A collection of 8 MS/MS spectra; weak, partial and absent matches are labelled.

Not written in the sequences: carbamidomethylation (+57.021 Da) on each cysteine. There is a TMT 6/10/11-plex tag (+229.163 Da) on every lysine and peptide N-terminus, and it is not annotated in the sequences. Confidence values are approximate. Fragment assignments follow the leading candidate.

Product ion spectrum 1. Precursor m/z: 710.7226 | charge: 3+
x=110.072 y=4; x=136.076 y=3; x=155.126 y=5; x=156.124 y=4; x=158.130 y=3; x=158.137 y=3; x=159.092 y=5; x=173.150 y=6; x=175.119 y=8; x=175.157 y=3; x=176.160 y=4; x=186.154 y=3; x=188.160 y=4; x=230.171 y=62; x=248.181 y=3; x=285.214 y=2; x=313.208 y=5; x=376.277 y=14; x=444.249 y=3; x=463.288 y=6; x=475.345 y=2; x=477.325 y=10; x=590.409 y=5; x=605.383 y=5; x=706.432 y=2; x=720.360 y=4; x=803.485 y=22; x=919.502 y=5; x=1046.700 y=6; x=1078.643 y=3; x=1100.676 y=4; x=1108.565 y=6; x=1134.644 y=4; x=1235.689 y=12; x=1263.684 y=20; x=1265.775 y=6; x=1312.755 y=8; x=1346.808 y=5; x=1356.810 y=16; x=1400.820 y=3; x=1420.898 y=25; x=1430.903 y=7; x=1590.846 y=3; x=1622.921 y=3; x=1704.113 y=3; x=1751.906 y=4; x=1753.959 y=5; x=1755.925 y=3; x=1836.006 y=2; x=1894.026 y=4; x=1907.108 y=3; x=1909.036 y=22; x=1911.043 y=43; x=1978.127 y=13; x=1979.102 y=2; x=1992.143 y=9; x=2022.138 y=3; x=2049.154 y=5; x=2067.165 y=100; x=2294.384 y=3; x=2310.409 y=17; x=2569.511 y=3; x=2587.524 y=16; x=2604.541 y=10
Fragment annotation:
  376.277 y1+ +K
  477.325 y2+ +T
  605.383 y3+ +Q
  706.432 y4+ +T
  803.485 y5+ +P
  1346.808 y8+ +KGE
  1622.921 y10+ +FE
  1753.959 y11+ +M
  444.249 b2-CH4SO+
  720.360 b4-CH4SO+
  1134.644 b6-CH4SO+
  1263.684 b7-CH4SO+
  230.171 tag ion
Proposed peptides: {"M[Oxidation]MFEKGEPTQTK": 0.80, "MM[Oxidation]FEKGEPTQTK": 0.10}

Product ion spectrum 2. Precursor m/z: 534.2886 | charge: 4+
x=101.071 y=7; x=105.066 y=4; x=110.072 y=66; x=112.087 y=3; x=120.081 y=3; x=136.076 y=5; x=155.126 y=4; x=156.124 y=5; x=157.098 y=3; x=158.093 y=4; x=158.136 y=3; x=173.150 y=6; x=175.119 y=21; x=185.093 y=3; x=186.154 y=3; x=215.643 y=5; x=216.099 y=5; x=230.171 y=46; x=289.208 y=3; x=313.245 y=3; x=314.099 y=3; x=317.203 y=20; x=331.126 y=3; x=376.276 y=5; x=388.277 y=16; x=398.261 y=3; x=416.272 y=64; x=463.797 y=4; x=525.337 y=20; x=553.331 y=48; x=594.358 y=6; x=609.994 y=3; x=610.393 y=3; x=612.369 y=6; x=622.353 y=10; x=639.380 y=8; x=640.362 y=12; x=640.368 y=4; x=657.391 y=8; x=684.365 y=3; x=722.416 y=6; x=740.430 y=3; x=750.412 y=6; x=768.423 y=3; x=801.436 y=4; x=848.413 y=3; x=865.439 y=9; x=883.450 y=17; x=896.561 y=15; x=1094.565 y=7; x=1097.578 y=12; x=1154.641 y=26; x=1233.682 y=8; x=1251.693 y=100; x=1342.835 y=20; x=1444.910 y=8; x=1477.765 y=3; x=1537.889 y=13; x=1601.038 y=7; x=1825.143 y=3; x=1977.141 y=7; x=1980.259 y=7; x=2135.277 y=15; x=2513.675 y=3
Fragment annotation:
  175.119 y1+ +R
  1154.641 y8+
  1251.693 y9+ +P
  317.203 b1+ +S
  416.272 b2+ +V
  553.331 b3+ +H
  640.362 b4+ +S
  768.423 b5+ +Q
  883.450 b6+ +D
  158.093 y1-NH3+
  1233.682 y9-H2O+
  1477.765 y11-NH3+
  398.261 b2-H2O+
  622.353 b4-H2O+
  750.412 b5-H2O+
  865.439 b6-H2O+
  289.208 a1+
  388.277 a2+
  525.337 a3+
  612.369 a4+
  740.430 a5+
  157.098 PS-CO internal
  185.093 PS internal
  216.099 SQ internal
  331.126 SQD internal
  801.436 PSGDSK internal
  101.071 Imm-Q
  110.072 Imm-H
  112.087 Imm-R-NH3
  136.076 Imm-Y
  230.171 tag ion
Proposed peptides: {"SVHSQDPSGDSKLYR": 0.99}
Formula: C86[13C]8H150N24[15N]2O30
Mass error: +1.5 ppm
Share of listed intensity explained: 73%
Cleavages seen: 8 of 14

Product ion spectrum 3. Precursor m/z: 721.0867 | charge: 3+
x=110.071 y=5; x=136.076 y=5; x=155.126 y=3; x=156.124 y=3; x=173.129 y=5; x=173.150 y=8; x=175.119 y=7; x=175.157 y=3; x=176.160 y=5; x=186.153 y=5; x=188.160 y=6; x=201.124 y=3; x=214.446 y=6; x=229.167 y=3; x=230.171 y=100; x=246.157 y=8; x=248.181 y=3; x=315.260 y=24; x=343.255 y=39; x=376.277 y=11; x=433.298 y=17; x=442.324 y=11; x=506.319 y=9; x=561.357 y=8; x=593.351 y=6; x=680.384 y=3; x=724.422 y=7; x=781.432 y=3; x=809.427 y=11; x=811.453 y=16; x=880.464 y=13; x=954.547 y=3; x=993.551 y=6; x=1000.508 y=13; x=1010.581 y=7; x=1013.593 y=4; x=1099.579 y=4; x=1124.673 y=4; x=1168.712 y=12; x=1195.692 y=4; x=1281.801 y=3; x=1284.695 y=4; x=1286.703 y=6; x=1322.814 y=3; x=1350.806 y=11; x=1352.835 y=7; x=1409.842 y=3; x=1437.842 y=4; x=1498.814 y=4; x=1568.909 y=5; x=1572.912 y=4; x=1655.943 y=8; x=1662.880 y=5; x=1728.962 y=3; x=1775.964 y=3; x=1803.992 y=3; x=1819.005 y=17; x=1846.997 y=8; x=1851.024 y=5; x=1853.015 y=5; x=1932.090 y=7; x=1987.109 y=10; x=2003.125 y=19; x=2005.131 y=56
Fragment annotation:
  376.277 y1+ +K
  433.298 y2+ +G
  561.357 y3+ +Q
  724.422 y4+ +Y
  811.453 y5+ +S
  1168.712 y6+ +K
  1281.801 y7+ +I
  1352.835 y8+ +A
  1568.909 y10+ +SE
  1655.943 y11+ +S
  1819.005 y12+ +Y
  343.255 b1+ +I
  506.319 b2+ +Y
  593.351 b3+ +S
  680.384 b4+ +S
  809.427 b5+ +E
  880.464 b6+ +A
  993.551 b7+ +I
  1350.806 b8+ +K
  1437.842 b9+ +S
  1728.962 b11+ +YQ
  315.260 a1+
  781.432 a5+
  1322.814 a8+
  1409.842 a9+
  136.076 Imm-Y
  230.171 tag ion
Proposed peptides: {"IYSSEAIKSYQGK": 0.99}
Formula: C90[13C]12H164N19[15N]3O28
Mass error: -0.8 ppm
Share of listed intensity explained: 57%
Cleavages seen: 12 of 12

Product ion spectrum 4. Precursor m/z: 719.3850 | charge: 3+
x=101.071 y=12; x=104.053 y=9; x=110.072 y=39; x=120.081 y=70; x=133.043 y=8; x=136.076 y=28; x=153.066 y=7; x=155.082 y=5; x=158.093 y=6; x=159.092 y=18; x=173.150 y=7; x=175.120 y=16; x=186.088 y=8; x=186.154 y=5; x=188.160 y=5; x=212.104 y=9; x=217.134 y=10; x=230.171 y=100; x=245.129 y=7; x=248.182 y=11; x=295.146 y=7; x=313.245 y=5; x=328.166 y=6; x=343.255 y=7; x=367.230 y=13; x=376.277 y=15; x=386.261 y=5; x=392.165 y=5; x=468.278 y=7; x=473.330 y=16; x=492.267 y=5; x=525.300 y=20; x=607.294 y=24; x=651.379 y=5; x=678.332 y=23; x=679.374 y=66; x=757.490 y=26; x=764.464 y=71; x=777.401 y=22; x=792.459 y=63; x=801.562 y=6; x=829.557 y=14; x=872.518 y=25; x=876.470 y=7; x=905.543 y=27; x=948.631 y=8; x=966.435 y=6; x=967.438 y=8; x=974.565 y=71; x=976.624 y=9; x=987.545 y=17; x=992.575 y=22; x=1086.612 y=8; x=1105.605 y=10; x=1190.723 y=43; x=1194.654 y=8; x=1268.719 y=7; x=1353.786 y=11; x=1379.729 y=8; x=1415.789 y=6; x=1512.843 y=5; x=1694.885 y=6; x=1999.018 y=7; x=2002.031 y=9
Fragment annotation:
  175.120 y1+ +R
  966.435 y7+
  343.255 b1+ +L
  829.557 b3+ +KE
  976.624 b4+ +F
  1190.723 b6+ +VD
  1353.786 b7+ +Y
  158.093 y1-NH3+
  801.562 a3+
  948.631 a4+
  120.081 Imm-F
  136.076 Imm-Y
  230.171 tag ion
Proposed peptides: {"LKEFVDYYYSTNR": 0.99}
Formula: C95[13C]8H152N20[15N]2O28
Mass error: -1.1 ppm
Share of listed intensity explained: 28%
Cleavages seen: 6 of 12

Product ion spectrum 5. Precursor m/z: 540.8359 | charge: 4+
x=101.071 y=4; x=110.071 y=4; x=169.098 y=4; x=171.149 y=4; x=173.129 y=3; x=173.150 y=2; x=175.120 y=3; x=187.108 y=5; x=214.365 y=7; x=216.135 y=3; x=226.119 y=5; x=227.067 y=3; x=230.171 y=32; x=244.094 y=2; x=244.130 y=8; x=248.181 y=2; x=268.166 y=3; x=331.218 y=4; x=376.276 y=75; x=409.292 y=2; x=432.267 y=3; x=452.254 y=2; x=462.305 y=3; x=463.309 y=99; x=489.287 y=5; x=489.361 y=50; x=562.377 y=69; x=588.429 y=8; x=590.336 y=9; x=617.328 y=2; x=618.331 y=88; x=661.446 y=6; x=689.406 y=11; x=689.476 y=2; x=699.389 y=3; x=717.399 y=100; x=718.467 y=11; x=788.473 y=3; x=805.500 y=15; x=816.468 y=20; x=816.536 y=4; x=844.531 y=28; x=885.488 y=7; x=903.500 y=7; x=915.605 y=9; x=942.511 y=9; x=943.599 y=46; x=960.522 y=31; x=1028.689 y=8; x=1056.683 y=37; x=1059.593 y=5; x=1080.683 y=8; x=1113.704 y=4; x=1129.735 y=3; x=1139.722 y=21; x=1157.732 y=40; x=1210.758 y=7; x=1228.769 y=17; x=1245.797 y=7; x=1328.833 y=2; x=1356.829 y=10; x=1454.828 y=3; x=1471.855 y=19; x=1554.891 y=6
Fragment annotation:
  376.276 y1+ +K
  489.361 y2+ +I
  588.429 y3+ +V
  689.476 y4+ +T
  844.531 b3+ +QKE
  943.599 b4+ +V
  1056.683 b5+ +I
  1157.732 b6+ +T
  1228.769 b7+ +A
  1356.829 b8+ +Q
  1471.855 b9+ +D
  1139.722 b6-H2O+
  1210.758 b7-H2O+
  1454.828 b9-NH3+
  1554.891 b10-H2O+
  816.536 a3+
  915.605 a4+
  1028.689 a5+
  1129.735 a6+
  1328.833 a8+
  101.071 Imm-Q
  230.171 tag ion
Proposed peptides: {"QKEVITAQDTVIK": 0.99}
Formula: C88[13C]12H173N20[15N]3O28
Mass error: +0.5 ppm
Share of listed intensity explained: 42%
Cleavages seen: 10 of 12

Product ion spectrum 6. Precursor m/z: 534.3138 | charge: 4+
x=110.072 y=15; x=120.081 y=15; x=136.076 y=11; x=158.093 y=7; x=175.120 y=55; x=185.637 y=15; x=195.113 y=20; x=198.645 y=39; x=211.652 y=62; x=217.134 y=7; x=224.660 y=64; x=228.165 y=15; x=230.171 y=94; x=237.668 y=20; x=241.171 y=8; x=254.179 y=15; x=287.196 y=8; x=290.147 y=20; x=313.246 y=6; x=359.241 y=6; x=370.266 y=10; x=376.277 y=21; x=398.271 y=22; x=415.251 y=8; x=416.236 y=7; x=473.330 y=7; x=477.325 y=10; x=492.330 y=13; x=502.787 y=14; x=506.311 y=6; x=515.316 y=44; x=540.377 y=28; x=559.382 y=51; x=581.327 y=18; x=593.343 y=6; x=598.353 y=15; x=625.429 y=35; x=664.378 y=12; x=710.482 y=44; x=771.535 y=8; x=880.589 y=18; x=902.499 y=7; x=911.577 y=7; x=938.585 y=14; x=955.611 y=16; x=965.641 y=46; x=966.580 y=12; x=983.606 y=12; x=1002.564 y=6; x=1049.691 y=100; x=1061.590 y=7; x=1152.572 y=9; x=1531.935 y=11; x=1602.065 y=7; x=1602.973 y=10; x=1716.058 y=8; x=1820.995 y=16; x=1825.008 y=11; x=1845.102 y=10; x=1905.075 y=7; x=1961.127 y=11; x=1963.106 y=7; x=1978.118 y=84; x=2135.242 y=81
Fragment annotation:
  175.120 y1+ +R
  290.147 y2+ +D
  1061.590 b5+
  1531.935 b7+ +LK
  1602.973 b8+ +A
  1716.058 b9+ +L
  1845.102 b10+ +E
  158.093 y1-NH3+
  593.343 y8-NH3++
  230.171 tag ion
Proposed peptides: {"SKEEELKALEDR": 0.90}
Formula: C84[13C]12H163N20[15N]3O30
Mass error: +0.5 ppm
Share of listed intensity explained: 16%
Cleavages seen: 6 of 11

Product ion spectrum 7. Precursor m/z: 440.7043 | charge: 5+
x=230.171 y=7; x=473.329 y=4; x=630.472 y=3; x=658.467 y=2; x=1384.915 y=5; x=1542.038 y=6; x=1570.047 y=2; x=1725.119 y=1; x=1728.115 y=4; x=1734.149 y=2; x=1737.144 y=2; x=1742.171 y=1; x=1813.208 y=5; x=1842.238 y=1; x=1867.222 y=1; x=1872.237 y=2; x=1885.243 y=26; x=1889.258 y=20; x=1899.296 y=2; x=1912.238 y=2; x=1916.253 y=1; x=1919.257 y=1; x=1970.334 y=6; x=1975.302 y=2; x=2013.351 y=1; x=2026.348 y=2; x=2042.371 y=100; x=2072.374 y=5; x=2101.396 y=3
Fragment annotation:
  473.329 y2+ +PK
  1542.038 y8+
  1899.296 y9+ +K
  658.467 b2+ +AK
  630.472 a2+
  230.171 tag ion
Proposed peptides: {"AKPVKASKPK": 0.90}
Formula: C88[13C]20H188N19[15N]5O22
Mass error: -0.1 ppm
Share of listed intensity explained: 11%
Cleavages seen: 3 of 9

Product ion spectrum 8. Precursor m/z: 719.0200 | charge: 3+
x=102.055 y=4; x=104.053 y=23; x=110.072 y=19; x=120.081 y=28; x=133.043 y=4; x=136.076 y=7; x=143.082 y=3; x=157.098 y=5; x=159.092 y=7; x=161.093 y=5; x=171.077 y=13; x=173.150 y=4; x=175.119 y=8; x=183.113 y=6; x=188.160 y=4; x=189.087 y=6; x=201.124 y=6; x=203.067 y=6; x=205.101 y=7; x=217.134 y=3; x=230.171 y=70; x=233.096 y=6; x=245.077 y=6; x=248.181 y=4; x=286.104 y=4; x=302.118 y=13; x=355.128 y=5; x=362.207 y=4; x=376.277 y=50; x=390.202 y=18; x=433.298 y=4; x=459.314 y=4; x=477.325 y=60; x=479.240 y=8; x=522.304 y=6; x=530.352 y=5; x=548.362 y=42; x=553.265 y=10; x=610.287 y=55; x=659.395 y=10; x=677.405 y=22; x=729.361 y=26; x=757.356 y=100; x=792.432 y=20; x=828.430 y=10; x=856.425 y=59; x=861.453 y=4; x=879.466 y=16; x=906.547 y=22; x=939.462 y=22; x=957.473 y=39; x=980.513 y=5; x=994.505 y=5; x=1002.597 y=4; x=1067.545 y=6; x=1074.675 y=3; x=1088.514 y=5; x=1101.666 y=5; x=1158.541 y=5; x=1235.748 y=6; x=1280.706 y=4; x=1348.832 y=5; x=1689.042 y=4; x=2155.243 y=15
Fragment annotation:
  376.277 y1+ +K
  477.325 y2+ +T
  548.362 y3+ +A
  677.405 y4+ +E
  792.432 y5+ +D
  879.466 y6+ +S
  980.513 y7+ +T
  1067.545 y8+ +S
  390.202 b1+ +C
  553.265 b2+ +Y
  610.287 b3+ +G
  757.356 b4+ +F
  856.425 b5+ +V
  957.473 b6+ +T
  1088.514 b7+ +M
  459.314 y2-H2O+
  530.352 y3-H2O+
  659.395 y4-H2O+
  861.453 y6-H2O+
  939.462 b6-H2O+
  362.207 a1+
  729.361 a4+
  828.430 a5+
  161.093 ST-CO internal
  171.077 ST-H2O internal
  183.113 VT-H2O internal
  189.087 ST internal
  201.124 VT internal
  203.067 SD internal
  205.101 TM-CO internal
  233.096 TM internal
  245.077 DE internal
  102.055 Imm-E
  104.053 Imm-M
  120.081 Imm-F
  133.043 Imm-C(cam)
  136.076 Imm-Y
  230.171 tag ion
Proposed peptides: {"CYGFVTMSTSDEATK": 0.99}
Formula: C87[13C]8H149N19[15N]2O31S2
Mass error: +0.1 ppm
Share of listed intensity explained: 82%
Cleavages seen: 14 of 14

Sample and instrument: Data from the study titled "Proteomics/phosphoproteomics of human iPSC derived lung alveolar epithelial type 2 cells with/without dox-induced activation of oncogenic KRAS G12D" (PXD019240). Sample species: Homo sapiens. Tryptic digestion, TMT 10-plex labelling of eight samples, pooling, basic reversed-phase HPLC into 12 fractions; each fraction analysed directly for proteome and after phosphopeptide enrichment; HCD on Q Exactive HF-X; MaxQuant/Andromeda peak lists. The peptides come from proteins digested with trypsin. These spectra were measured on Q Exactive HF-X. Note that fragments of known charge are reported as if singly charged.